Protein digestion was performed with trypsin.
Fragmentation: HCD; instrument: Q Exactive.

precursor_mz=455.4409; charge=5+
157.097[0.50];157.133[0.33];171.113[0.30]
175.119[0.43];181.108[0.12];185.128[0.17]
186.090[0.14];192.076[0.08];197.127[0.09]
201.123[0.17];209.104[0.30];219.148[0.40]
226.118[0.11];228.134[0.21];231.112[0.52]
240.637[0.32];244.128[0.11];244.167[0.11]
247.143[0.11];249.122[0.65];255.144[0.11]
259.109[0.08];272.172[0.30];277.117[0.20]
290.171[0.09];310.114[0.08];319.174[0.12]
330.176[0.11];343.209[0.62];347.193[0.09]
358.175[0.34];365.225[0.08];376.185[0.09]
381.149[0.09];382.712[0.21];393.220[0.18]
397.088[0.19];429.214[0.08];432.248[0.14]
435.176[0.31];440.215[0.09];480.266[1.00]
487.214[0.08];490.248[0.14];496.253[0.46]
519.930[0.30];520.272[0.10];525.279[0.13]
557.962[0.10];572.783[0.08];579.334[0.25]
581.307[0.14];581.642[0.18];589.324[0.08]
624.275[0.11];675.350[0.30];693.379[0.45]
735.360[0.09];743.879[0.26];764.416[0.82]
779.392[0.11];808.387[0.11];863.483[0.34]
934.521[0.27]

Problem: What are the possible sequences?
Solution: VEFVALAHNDDKAVANVHAPR (prob. 0.99)

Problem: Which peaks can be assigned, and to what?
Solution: 480.266 -> y4, 764.416 -> y7, 249.122 -> int(EF-CO), 343.209 -> y3, 693.379 -> y6, 175.119 -> y1, 219.148 -> int(FV-CO), 358.175 -> b3-H2O, 863.483 -> y8, 157.133 -> int(AL-CO), 240.637 -> y4(2+), 209.104 -> int(AH), 171.113 -> int(VA), 272.172 -> y2, 934.521 -> y9, 579.334 -> y5, 382.712 -> y7(2+), 277.117 -> int(EF), 393.220 -> y11(3+), 185.128 -> int(AL), 201.123 -> a2, 432.248 -> y8(2+), 181.108 -> int(AH-CO), 247.143 -> int(FV), 244.128 -> int(DK), 255.144 -> y2-NH3, 290.171 -> y5(2+), 376.185 -> b3, 347.193 -> y6(2+), 259.109 -> int(EF-H2O), 589.324 -> y11(2+)

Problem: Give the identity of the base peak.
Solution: The identity of the m/z 480.266 peak is y4: the last 4 residues (HAPR), charge 1+.